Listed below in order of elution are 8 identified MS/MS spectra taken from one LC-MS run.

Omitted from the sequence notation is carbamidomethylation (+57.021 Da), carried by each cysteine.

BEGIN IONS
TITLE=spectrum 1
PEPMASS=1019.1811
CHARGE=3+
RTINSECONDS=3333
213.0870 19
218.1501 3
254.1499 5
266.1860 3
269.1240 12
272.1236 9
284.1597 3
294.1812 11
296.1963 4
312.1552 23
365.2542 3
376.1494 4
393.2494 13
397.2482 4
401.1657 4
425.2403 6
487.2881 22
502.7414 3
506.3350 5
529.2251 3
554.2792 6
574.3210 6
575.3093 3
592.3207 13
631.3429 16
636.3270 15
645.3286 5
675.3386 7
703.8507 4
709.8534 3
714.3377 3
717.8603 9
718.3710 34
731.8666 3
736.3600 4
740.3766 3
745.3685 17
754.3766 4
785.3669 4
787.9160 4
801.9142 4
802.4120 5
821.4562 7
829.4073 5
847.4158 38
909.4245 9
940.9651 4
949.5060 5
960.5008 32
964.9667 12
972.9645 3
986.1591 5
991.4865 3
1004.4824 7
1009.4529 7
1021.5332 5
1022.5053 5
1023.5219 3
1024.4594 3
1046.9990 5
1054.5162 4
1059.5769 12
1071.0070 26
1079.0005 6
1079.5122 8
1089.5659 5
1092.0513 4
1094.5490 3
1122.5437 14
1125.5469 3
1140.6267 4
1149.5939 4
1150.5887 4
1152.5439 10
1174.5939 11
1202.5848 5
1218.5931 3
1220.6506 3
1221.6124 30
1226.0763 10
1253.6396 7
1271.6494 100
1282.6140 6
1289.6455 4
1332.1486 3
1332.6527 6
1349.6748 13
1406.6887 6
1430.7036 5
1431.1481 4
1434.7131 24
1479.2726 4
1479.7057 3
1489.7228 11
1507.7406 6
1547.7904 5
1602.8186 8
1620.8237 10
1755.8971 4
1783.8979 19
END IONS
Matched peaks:
218.1501: y_2+
487.2881: y_5+
574.3210: y_6+
631.3429: y_7+
718.3710: y_8+
847.4158: y_9+
960.5008: y_10+
1059.5769: y_11+
1174.5939: y_12+
1271.6494: y_13+
636.3270: y_13++
1434.7131: y_14+
717.8603: y_14++
1547.7904: y_15+
272.1236: b_3+
401.1657: b_4+
529.2251: b_6+
1009.4529: b_10+
1122.5437: b_11+
1221.6124: b_12+
1349.6748: b_13+
675.3386: b_13++
1406.6887: b_14+
703.8507: b_14++
1507.7406: b_15+
754.3766: b_15++
1620.8237: b_16+
1783.8979: b_17+
940.9651: b_18++
829.4073: y_9-H2O+
1253.6396: y_13-H2O+
1332.6527: b_13-NH3+
1489.7228: b_15-H2O+
745.3685: b_15-H2O++
1602.8186: b_16-H2O+
801.9142: b_16-H2O++
802.4120: b_16-NH3++
1094.5490: a_11+
1755.8971: a_17+
213.0870: int. PD
312.1552: int. PDV
376.1494: int. YPD
425.2403: int. PDVI
554.2792: int. PDVIE
Interpretation: AEAEGATIEHLVQGTLYPDVIESGSPTAAK with an M+1 precursor
Posterior probability: 0.99
Matched intensity: 66%
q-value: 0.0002
Protein's organism: Frankia alni

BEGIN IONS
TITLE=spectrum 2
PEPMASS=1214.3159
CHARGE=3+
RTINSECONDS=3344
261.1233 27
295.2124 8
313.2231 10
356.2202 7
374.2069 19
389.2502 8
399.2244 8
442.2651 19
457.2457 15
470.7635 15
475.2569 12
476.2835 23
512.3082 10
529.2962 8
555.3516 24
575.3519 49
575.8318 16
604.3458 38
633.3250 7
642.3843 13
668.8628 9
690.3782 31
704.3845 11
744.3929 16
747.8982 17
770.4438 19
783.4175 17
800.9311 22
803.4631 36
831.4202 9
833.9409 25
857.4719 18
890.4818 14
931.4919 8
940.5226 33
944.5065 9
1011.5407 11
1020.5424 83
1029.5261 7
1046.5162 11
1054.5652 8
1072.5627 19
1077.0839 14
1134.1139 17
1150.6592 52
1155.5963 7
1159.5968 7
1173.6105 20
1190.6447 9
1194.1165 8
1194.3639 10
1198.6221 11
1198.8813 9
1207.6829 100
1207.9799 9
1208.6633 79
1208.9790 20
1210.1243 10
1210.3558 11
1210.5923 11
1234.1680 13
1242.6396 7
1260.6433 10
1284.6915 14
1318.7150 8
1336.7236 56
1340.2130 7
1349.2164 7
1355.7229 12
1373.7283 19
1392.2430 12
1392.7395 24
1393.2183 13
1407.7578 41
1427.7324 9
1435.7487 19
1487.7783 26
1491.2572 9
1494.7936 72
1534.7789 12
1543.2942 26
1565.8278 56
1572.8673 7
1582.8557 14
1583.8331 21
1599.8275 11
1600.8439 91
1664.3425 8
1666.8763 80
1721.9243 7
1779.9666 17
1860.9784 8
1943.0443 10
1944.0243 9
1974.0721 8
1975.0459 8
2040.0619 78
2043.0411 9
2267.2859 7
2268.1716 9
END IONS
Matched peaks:
389.2502: y_3+
476.2835: y_4+
575.3519: y_5+
690.3782: y_6+
803.4631: y_7+
940.5226: y_8+
470.7635: y_8++
1150.6592: y_10+
575.8318: y_10++
1207.6829: y_11+
604.3458: y_11++
1336.7236: y_12+
668.8628: y_12++
1407.7578: y_13+
704.3845: y_13++
1494.7936: y_14+
747.8982: y_14++
1565.8278: y_15+
783.4175: y_15++
1666.8763: y_16+
833.9409: y_16++
1779.9666: y_17+
890.4818: y_17++
1943.0443: y_18+
2040.0619: y_19+
1020.5424: y_19++
1077.0839: y_20++
1134.1139: y_21++
1190.6447: y_22++
1234.1680: y_23++
1284.6915: y_24++
1392.2430: y_26++
1435.7487: y_27++
1543.2942: y_29++
1599.8275: y_30++
1664.3425: y_31++
313.2231: b_3+
442.2651: b_4+
555.3516: b_5+
642.3843: b_6+
770.4438: b_7+
857.4719: b_8+
944.5065: b_9+
1072.5627: b_10+
1173.6105: b_11+
1260.6433: b_12+
1373.7283: b_13+
1487.7783: b_14+
744.3929: b_14++
1600.8439: b_15+
800.9311: b_15++
1860.9784: b_17+
1974.0721: b_18+
1318.7150: y_12-H2O+
1011.5407: y_19-H2O++
1340.2130: y_25-NH3++
1491.2572: y_28-NH3++
1534.7789: y_29-NH3++
295.2124: b_3-H2O+
1054.5652: b_10-H2O+
1155.5963: b_11-H2O+
1242.6396: b_12-H2O+
1355.7229: b_13-H2O+
1583.8331: b_15-NH3+
1572.8673: a_15+
1207.9799: precursor-H2O+++
261.1233: int. PY
356.2202: int. IEL
374.2069: int. LPY
475.2569: int. PYIT
633.3250: int. PYITAS
1392.7395: y_26++ isotope
Interpretation: AKIELSQSSQTSINLPYITASAEGPLHLDVSLTR with an M+1 precursor
Posterior probability: 0.99
Matched intensity: 83%
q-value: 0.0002
Protein's organism: Frankia alni

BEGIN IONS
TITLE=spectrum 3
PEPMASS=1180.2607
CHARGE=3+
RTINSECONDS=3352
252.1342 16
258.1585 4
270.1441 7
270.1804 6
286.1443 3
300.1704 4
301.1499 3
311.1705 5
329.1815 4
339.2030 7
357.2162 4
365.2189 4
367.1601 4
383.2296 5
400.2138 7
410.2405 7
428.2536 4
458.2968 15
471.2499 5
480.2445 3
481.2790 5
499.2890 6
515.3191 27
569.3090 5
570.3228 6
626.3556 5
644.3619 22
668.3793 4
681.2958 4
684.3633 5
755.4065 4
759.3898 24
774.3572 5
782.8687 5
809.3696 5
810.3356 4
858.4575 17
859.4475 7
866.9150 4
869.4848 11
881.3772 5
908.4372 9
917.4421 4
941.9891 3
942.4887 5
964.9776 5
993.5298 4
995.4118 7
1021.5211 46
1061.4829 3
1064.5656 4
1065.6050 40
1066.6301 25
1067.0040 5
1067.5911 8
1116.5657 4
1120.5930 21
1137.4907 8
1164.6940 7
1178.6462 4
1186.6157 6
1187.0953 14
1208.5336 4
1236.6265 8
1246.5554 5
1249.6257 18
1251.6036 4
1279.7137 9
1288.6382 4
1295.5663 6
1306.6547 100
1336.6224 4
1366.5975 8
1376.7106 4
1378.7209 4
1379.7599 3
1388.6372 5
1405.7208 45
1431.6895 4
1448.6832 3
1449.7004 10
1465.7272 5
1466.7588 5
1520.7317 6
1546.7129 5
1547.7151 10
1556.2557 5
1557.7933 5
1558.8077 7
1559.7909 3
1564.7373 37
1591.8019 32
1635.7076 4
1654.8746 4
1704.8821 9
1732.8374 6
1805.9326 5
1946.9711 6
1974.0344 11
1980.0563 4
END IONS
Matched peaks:
458.2968: y_4+
515.3191: y_5+
258.1585: y_5++
644.3619: y_6+
759.3898: y_7+
858.4575: y_8+
1021.5211: y_9+
1120.5930: y_10+
1249.6257: y_11+
1306.6547: y_12+
1405.7208: y_13+
1591.8019: y_14+
1704.8821: y_15+
1805.9326: y_16+
1974.0344: y_18+
270.1804: b_3+
357.2162: b_4+
428.2536: b_5+
499.2890: b_6+
570.3228: b_7+
684.3633: b_8+
755.4065: b_9+
1336.6224: b_14+
1449.7004: b_15+
1564.7373: b_16+
782.8687: b_16++
1732.8374: b_18+
866.9150: b_18++
917.4421: b_19++
1946.9711: b_20+
1116.5657: b_22++
626.3556: y_6-H2O+
1288.6382: y_12-H2O+
339.2030: b_4-H2O+
410.2405: b_5-H2O+
481.2790: b_6-H2O+
1431.6895: b_15-H2O+
1546.7129: b_16-H2O+
1547.7151: b_16-NH3+
774.3572: b_16-NH3++
908.4372: b_19-H2O++
964.9776: b_20-H2O++
252.1342: int. PAT-H2O
270.1441: int. PAT
300.1704: int. LW
301.1499: int. ASAA
329.1815: int. VASA
383.2296: int. PATL
569.3090: int. PATLW
668.3793: int. PATLWV
Interpretation: VVASAAANAENNHSLDPATLWVGEVYVDEGPTLK with an M+1 precursor
Posterior probability: 0.99
Matched intensity: 66%
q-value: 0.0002
Protein's organism: Frankia alni

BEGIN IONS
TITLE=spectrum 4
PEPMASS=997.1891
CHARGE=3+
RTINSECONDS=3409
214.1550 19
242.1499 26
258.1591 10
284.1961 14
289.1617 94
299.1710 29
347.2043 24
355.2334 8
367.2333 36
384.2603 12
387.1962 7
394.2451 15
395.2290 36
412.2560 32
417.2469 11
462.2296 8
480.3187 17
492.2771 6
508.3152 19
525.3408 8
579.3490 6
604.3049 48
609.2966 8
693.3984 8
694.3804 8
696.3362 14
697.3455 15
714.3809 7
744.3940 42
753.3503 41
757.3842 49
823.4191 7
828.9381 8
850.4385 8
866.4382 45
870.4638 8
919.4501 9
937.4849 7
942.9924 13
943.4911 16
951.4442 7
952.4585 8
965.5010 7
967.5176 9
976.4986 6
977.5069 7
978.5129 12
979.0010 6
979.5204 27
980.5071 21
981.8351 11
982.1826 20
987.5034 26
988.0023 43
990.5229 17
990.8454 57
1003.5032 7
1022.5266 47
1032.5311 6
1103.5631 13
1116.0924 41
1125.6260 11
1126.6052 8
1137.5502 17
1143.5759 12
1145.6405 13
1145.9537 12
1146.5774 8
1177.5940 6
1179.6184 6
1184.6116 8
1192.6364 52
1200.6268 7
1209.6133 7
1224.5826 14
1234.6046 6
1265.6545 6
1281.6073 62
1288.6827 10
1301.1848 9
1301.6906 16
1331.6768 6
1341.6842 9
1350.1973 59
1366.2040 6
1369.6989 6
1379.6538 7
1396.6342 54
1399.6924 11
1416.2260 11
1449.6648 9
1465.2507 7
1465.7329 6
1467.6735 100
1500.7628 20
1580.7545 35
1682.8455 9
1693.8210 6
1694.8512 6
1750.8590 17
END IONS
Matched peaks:
289.1617: y_3+
604.3049: y_6+
919.4501: y_9+
1032.5311: y_10+
1103.5631: y_11+
1331.6768: y_13+
744.3940: y_14++
850.4385: y_16++
1116.0924: y_21++
1265.6545: y_24++
1301.1848: y_25++
1416.2260: y_27++
258.1591: b_2+
387.1962: b_3+
757.3842: b_7+
870.4638: b_8+
492.2771: b_9++
1125.6260: b_11+
1288.6827: b_12+
1500.7628: b_14+
828.9381: b_15++
942.9924: b_17++
978.5129: b_18++
1192.6364: b_22++
1350.1973: b_25++
1682.8455: y_16-NH3+
1200.6268: y_23-NH3++
1126.6052: b_21-NH3++
1341.6842: b_25-NH3++
1369.6989: b_26-H2O++
990.5229: precursor-H2O+++
990.8454: precursor-NH3+++
943.4911: b_17++ isotope
1301.6906: y_25++ isotope
Interpretation: RTEALADLLAAYPDRVEAISLDVTDGGR with an M+2 precursor
Posterior probability: 0.99
Matched intensity: 38%
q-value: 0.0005
Protein's organism: Frankia alni

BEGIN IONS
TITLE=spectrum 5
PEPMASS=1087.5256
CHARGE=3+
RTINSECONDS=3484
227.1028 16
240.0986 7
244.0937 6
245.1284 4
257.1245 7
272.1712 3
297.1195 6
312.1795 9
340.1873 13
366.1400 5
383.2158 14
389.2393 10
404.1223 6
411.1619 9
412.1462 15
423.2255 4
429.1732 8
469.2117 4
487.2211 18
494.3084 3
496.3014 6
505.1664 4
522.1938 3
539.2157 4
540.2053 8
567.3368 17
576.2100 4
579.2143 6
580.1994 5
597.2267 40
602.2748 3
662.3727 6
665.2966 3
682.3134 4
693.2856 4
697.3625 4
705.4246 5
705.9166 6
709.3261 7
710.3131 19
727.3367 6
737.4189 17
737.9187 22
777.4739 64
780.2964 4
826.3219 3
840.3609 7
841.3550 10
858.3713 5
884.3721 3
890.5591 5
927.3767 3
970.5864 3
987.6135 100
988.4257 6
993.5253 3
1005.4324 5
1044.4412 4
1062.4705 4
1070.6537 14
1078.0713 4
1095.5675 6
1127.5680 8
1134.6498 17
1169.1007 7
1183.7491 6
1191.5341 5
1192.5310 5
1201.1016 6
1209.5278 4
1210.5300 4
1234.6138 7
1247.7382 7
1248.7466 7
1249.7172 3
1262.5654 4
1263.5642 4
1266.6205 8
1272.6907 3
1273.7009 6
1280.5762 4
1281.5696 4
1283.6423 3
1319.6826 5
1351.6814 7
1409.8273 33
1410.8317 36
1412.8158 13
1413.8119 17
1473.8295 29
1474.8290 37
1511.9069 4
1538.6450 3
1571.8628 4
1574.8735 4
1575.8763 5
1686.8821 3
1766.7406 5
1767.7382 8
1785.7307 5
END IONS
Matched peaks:
312.1795: y_2+
383.2158: y_3+
496.3014: y_4+
567.3368: y_5+
777.4739: y_7+
389.2393: y_7++
890.5591: y_8+
987.6135: y_9+
494.3084: y_9++
1134.6498: y_10+
1247.7382: y_11+
1473.8295: y_13+
737.4189: y_13++
1574.8735: y_14+
1127.5680: y_20++
1201.1016: y_21++
1266.6205: y_22++
1351.6814: y_24++
257.1245: b_3+
429.1732: b_5+
727.3367: b_8+
858.3713: b_9+
1062.4705: b_11+
1209.5278: b_12+
1280.5762: b_13+
1785.7307: b_17+
970.5864: y_9-NH3+
1070.6537: y_10-CH4SO+
1409.8273: y_13-CH4SO+
1686.8821: y_15-NH3+
1234.6138: y_22-CH4SO++
240.0986: b_3-NH3+
297.1195: b_4-NH3+
411.1619: b_5-H2O+
412.1462: b_5-NH3+
539.2157: b_6-H2O+
540.2053: b_6-NH3+
597.2267: b_7-NH3+
709.3261: b_8-H2O+
710.3131: b_8-NH3+
840.3609: b_9-H2O+
841.3550: b_9-NH3+
988.4257: b_10-NH3+
1191.5341: b_12-H2O+
1192.5310: b_12-NH3+
1262.5654: b_13-H2O+
1263.5642: b_13-NH3+
1767.7382: b_17-H2O+
227.1028: int. PE
244.0937: int. DQ
340.1873: int. PEL
487.2211: int. PELM[Oxidation]
697.3625: int. PELM[Oxidation]PL
737.9187: y_13++ isotope
1210.5300: b_12+ isotope
1248.7466: y_11+ isotope
1281.5696: b_13+ isotope
1410.8317: y_13-CH4SO+ isotope
1474.8290: y_13+ isotope
1575.8763: y_14+ isotope
Interpretation: QGAGDQGLMFGFACDQ[Deamidated]TPELM[Oxidation]PLPIALAHR with an M+2 precursor
Posterior probability: 0.85
Matched intensity: 80%
Protein's organism: Frankia alni

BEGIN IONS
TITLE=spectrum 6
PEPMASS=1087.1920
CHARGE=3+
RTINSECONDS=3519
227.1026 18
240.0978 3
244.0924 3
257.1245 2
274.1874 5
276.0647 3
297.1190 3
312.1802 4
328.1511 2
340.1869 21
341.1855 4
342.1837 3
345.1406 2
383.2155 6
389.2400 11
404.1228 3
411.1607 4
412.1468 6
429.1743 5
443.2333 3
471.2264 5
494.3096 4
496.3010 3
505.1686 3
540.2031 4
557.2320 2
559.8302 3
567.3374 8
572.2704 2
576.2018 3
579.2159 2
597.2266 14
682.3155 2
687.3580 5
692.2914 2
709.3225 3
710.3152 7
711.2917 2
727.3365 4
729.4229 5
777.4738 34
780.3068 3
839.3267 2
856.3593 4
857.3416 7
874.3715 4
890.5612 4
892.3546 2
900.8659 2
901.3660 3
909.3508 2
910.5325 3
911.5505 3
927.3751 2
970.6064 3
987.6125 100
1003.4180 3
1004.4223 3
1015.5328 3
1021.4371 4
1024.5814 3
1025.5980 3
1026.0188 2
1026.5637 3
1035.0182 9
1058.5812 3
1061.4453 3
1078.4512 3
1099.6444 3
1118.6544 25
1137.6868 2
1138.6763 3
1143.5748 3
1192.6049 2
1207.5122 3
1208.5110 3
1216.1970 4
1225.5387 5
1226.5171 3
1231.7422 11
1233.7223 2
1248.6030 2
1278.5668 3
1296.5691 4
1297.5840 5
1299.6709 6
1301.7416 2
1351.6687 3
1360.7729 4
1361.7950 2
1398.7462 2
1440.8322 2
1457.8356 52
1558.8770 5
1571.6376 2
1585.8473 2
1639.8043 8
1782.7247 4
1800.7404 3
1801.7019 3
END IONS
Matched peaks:
312.1802: y_2+
383.2155: y_3+
496.3010: y_4+
567.3374: y_5+
777.4738: y_7+
389.2400: y_7++
890.5612: y_8+
987.6125: y_9+
494.3096: y_9++
1118.6544: y_10+
559.8302: y_10++
1231.7422: y_11+
1360.7729: y_12+
1457.8356: y_13+
729.4229: y_13++
1558.8770: y_14+
1192.6049: y_21++
257.1245: b_3+
429.1743: b_5+
557.2320: b_6+
727.3365: b_8+
874.3715: b_9+
1021.4371: b_10+
1078.4512: b_11+
1225.5387: b_12+
1296.5691: b_13+
1571.6376: b_15+
1800.7404: b_17+
240.0978: b_3-NH3+
297.1190: b_4-NH3+
411.1607: b_5-H2O+
412.1468: b_5-NH3+
540.2031: b_6-NH3+
597.2266: b_7-NH3+
709.3225: b_8-H2O+
710.3152: b_8-NH3+
856.3593: b_9-H2O+
857.3416: b_9-NH3+
1003.4180: b_10-H2O+
1004.4223: b_10-NH3+
1061.4453: b_11-NH3+
1207.5122: b_12-H2O+
1208.5110: b_12-NH3+
1278.5668: b_13-H2O+
1782.7247: b_17-H2O+
227.1026: int. PE
244.0924: int. DQ
276.0647: int. CD
328.1511: int. TPE
340.1869: int. PEL
342.1837: int. LMP
345.1406: int. DQT
404.1228: int. CDQ
471.2264: int. PELM
505.1686: int. CDQT
Interpretation: QGAGDQGLM[Oxidation]FGFACDQTPELMPLPIALAHR with an M+2 precursor
Posterior probability: 0.99
Matched intensity: 76%
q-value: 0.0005
Protein's organism: Frankia alni

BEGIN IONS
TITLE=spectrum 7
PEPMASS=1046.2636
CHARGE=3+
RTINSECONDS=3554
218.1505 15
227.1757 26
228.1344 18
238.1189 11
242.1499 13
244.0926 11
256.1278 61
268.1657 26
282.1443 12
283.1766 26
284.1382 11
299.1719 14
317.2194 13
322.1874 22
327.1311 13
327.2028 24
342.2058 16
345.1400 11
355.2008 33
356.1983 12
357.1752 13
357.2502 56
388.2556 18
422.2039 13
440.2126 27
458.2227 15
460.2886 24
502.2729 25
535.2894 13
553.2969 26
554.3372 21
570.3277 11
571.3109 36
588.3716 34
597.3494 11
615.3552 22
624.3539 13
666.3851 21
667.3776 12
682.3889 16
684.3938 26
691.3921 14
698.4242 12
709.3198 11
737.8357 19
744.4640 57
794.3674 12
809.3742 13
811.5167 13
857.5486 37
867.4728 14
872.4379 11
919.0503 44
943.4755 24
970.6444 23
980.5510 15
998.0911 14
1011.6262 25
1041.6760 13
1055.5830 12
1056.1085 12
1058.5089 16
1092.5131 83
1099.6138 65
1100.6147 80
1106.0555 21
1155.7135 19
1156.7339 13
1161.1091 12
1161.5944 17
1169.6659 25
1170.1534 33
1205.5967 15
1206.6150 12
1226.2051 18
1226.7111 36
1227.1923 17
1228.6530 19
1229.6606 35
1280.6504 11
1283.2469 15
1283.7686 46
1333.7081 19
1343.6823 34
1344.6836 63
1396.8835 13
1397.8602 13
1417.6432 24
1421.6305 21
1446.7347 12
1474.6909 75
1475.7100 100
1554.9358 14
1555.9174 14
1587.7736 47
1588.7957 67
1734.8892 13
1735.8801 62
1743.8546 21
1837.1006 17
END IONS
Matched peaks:
218.1505: y_2+
317.2194: y_3+
388.2556: y_4+
588.3716: y_6+
744.4640: y_8+
857.5486: y_9+
970.6444: y_10+
1041.6760: y_11+
1155.7135: y_12+
1283.7686: y_14+
1554.9358: y_17+
1837.1006: y_20+
919.0503: y_20++
998.0911: y_22++
1055.5830: y_23++
1169.6659: y_25++
1226.2051: y_26++
227.1757: b_2+
342.2058: b_3+
571.3109: b_5+
684.3938: b_6+
553.2969: b_5-H2O+
666.3851: b_6-H2O+
667.3776: b_6-NH3+
238.1189: int. GTP-H2O
242.1499: int. ALG
256.1278: int. GTP
283.1766: int. PGK
299.1719: int. NAL
327.1311: int. DQT-H2O
345.1400: int. DQT
357.1752: int. LDQ
458.2227: int. LDQT
1226.7111: y_26++ isotope
Interpretation: LLDQTLIDLDGTPGKSALGANALLGVSLAVAK with an M+2 precursor
Posterior probability: 0.99
Matched intensity: 32%
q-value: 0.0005
Protein's organism: Frankia alni

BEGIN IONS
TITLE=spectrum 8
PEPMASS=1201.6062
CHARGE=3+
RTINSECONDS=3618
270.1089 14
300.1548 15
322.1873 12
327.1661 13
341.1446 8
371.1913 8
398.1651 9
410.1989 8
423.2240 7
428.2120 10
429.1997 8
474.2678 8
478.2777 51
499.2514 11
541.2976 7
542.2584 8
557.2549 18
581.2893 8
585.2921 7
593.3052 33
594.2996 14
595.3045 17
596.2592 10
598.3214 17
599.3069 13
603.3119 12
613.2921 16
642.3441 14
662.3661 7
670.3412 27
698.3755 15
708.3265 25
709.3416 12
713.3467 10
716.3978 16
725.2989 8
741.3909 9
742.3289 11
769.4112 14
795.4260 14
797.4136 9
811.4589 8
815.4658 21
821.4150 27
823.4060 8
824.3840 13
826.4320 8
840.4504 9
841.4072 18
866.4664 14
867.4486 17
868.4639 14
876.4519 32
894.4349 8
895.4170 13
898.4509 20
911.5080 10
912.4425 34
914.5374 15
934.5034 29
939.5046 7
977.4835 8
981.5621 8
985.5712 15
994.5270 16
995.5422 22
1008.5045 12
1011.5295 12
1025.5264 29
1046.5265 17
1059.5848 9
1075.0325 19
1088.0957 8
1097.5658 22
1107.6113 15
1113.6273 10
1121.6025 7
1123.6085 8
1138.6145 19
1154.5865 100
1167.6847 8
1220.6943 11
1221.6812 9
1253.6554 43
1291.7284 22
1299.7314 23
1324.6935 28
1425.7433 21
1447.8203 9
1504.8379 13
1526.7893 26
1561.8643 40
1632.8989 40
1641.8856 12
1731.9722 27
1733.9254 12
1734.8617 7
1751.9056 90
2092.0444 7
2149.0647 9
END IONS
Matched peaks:
322.1873: y_2+
478.2777: y_4+
593.3052: y_5+
708.3265: y_6+
821.4150: y_7+
934.5034: y_8+
1097.5658: y_9+
1154.5865: y_10+
1253.6554: y_11+
1324.6935: y_12+
1425.7433: y_13+
1526.7893: y_14+
1751.9056: y_16+
876.4519: y_16++
2092.0444: y_20+
1046.5265: y_20++
2149.0647: y_21+
1075.0325: y_21++
300.1548: b_3+
428.2120: b_4+
542.2584: b_5+
613.2921: b_6+
742.3289: b_7+
841.4072: b_8+
912.4425: b_9+
1025.5264: b_10+
1138.6145: b_11+
1734.8617: y_16-NH3+
867.4486: y_16-H2O++
410.1989: b_4-H2O+
823.4060: b_8-H2O+
824.3840: b_8-NH3+
894.4349: b_9-H2O+
895.4170: b_9-NH3+
1008.5045: b_10-NH3+
270.1089: int. GPD
327.1661: int. PQT
341.1446: int. PDGA
371.1913: int. AEVA
499.2514: int. PQTTA
598.3214: int. PQTTAV
Interpretation: DLAQNAEVAILTTLGPDGAPQTTAVGYLLDDGVFR with an M+1 precursor
Posterior probability: 0.90
Matched intensity: 54%
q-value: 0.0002
Protein's organism: Frankia alni

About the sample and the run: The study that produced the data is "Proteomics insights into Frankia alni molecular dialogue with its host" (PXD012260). The sample was obtained from Frankia alni ACN14a. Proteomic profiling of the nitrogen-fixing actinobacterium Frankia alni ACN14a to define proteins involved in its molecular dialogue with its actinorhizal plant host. Protease for the digest: trypsin. Acquired on Q Exactive.